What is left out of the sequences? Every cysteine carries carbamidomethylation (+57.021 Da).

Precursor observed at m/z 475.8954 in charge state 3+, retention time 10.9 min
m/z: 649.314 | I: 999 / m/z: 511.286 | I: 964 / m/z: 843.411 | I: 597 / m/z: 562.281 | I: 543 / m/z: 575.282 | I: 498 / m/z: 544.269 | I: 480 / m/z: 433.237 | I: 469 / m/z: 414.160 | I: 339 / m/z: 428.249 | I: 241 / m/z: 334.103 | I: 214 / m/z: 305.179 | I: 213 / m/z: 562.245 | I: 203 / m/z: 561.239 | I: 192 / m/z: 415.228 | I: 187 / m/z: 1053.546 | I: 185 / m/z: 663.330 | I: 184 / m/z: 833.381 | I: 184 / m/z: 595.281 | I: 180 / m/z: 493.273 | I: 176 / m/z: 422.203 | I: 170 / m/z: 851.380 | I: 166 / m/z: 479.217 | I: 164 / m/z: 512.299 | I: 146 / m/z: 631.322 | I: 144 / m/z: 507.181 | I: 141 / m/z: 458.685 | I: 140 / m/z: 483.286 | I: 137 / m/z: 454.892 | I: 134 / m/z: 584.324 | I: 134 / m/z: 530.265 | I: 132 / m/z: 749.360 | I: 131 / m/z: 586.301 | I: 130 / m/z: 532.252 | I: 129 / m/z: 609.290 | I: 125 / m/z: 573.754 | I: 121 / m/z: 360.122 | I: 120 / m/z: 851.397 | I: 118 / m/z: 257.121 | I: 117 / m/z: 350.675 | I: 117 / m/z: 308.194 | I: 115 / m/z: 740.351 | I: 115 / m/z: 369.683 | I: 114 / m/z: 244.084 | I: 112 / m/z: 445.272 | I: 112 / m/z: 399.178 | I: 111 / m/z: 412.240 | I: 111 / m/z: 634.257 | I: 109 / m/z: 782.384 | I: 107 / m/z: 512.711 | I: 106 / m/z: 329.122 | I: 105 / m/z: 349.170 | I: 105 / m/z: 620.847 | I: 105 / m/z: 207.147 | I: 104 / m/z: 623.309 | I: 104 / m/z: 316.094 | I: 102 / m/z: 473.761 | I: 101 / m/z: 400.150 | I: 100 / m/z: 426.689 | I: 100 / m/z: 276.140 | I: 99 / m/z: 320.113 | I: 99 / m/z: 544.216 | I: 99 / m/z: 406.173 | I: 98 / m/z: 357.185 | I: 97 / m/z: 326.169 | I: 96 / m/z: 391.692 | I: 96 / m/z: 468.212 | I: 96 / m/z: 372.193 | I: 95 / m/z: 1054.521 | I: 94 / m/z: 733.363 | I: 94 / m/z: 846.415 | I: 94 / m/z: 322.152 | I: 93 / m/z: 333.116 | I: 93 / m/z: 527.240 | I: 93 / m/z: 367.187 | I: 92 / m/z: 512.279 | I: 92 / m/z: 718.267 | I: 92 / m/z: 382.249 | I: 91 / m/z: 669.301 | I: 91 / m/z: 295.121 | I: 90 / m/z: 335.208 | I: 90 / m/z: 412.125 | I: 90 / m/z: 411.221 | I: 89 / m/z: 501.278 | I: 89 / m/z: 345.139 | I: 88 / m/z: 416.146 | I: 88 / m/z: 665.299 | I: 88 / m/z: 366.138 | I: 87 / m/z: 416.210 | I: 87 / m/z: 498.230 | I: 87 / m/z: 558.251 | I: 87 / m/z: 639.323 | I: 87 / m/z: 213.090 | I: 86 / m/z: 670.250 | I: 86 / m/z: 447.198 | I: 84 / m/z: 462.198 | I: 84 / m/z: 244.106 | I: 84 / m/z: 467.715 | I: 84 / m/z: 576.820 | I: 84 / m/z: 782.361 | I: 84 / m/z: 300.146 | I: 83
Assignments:
305.179 y3+
316.094 internal GEM(ox)-H2O
334.103 internal GEM(ox)
345.139 internal SEQ
411.221 b4-NH3+
415.228 y4-H2O+
416.210 y4-NH3+
428.249 b4+
433.237 y4+
511.286 b5-CH4SO+
544.269 y5-H2O+
558.251 b5-NH3+
561.239 b9++
562.281 y5+
575.282 b5+
649.314 y6+
833.381 y7-H2O+
851.397 y7+
Potential peptides:
1) KLGEM(ox)W(ox)SEQSAK - 0.75
Measured neutral mass: 1424.664 Da

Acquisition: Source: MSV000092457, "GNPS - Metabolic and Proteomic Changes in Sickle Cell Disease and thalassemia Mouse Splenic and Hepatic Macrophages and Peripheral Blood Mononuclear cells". The sample was taken from Mus musculus. Sample conditions: material: spleen macrophages; health: beta-thalassemia; genotype: Hbbth3/+ (heterozygous beta1/beta2 globin deletion). The protease used was trypsin. MS used: timsTOF Pro 2.